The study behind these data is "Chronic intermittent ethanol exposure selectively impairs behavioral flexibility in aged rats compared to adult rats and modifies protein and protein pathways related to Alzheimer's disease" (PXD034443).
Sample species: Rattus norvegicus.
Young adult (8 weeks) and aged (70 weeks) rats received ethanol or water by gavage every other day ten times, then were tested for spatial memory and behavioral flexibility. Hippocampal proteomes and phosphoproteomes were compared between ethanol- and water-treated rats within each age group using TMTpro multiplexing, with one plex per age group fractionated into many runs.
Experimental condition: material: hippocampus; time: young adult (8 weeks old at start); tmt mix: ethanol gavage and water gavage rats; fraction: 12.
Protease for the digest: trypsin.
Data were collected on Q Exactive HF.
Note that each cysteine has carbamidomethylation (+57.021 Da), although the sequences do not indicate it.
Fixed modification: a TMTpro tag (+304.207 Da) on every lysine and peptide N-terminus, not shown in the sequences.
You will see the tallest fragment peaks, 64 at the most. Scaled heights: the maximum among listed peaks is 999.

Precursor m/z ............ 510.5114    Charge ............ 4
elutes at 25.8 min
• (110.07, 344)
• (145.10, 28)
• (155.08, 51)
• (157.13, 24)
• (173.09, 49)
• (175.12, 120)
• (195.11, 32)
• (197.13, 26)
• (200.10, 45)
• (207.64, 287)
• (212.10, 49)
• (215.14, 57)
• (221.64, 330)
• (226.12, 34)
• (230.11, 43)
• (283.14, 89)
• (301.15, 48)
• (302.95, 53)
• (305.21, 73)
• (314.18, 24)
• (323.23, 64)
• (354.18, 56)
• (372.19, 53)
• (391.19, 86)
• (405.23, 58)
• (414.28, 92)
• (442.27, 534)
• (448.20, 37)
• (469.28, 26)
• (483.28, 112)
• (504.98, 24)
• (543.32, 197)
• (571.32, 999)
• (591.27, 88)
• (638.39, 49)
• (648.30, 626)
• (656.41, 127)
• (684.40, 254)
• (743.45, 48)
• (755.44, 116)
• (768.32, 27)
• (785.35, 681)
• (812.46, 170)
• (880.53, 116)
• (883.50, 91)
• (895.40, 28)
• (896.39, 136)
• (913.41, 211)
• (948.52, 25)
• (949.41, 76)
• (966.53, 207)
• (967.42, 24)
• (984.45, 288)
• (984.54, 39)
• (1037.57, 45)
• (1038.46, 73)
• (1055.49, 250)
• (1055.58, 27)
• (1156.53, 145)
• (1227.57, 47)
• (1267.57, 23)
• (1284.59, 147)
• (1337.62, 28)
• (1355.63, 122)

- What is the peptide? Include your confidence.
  {"HELAGATAAQHGAESER": "confident, 99%"}

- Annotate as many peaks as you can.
  110.07 [immonium H], 145.10 [internal-AT-CO], 155.08 [internal-AT-H2O], 173.09 [internal-AT], 175.12 [y1], 200.10 [internal-AQ], 212.10 [internal-GAT-H2O], 221.64 [b1(2+)], 230.11 [internal-GAT], 301.15 [internal-AGAT], 305.21 [tag ion], 372.19 [internal-TAAQ], 391.19 [y3], 414.28 [a1], 442.27 [b1], 448.20 [y8-H2O(2+)], 543.32 [a2], 571.32 [b2], 591.27 [y5], 648.30 [y6], 656.41 [a3], 684.40 [b3], 755.44 [b4], 768.32 [y7-NH3], 785.35 [y7], 812.46 [b5], 883.50 [b6], 895.40 [y8-H2O], 896.39 [y8-NH3], 913.41 [y8], 966.53 [b7-H2O], 967.42 [y9-NH3], 984.45 [y9], 984.54 [b7], 1037.57 [b8-H2O], 1038.46 [y10-NH3], 1055.49 [y10], 1055.58 [b8], 1156.53 [y11], 1227.57 [y12], 1267.57 [y13-NH3], 1284.59 [y13], 1337.62 [y14-H2O], 1355.63 [y14]

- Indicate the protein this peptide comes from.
  Nuclear mitotic apparatus protein 1 (Numa1, F1LW91), residues 781 to 797.

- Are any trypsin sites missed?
  Missed sites: 0.

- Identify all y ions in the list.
  y1, y3, y5, y6, y7, y8, y9, y10, y11, y12, y13 and y14.